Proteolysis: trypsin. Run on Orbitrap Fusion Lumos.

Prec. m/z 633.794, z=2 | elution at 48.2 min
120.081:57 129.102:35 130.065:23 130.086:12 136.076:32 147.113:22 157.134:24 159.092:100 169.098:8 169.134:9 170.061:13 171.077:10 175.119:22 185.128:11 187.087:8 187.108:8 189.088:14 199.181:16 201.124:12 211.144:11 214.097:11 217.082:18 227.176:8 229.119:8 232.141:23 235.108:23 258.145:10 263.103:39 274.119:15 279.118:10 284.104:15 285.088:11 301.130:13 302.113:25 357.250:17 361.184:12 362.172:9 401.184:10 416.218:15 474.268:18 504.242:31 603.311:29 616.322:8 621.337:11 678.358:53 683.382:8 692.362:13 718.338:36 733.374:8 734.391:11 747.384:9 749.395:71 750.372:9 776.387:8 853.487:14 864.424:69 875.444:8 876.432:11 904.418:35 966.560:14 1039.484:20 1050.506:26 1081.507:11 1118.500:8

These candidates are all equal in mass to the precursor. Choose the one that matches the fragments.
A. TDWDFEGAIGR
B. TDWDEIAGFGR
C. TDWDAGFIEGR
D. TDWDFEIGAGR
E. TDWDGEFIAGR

C: TDWDAGFIEGR.

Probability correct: 0.99
Annotation: 120.081: imm F | 159.092: imm W | 175.119: y1 | 189.088: a2 | 217.082: b2 | 232.141: y2 | 361.184: y3 | 474.268: y4 | 621.337: y5 | 678.358: y6 | 749.395: y7 | 864.424: y8 | 1050.506: y9